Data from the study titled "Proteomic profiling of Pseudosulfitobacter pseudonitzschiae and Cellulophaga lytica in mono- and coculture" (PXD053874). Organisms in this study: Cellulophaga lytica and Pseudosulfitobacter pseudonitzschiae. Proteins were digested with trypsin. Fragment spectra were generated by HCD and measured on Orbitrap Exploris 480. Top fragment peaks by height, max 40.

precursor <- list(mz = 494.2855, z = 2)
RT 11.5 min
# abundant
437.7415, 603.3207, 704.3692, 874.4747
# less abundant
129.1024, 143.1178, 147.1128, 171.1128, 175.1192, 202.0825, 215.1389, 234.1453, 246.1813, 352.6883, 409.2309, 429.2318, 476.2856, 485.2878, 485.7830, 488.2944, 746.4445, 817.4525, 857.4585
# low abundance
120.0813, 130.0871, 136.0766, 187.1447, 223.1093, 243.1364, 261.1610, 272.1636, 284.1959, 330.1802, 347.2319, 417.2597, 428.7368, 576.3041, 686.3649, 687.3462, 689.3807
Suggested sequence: GILEYHKK, very likely, 85%; IGLEYHKK, long shot, 5%
Molecular formula: C46H74N12O12 | Monoisotopic mass: 986.5549 Da | Mass error: +1.5 ppm | Intensity explained: 46% | Cleavages seen: 4 of 7 | Measured neutral mass: 986.556 Da | Order not shown by the fragments: G1-I2, E4-Y5, H6-K7
Peaks accounted for for the leading candidate: 147.1128 y1, 704.3692 y5, 352.6883 y5++, 817.4525 y6, 409.2309 y6++, 171.1128 b2, 284.1959 b3, 576.3041 b5, 129.1024 y1-H2O, 130.0871 y1-NH3, 686.3649 y5-H2O, 687.3462 y5-NH3, 143.1178 a2, 136.0766 Y immonium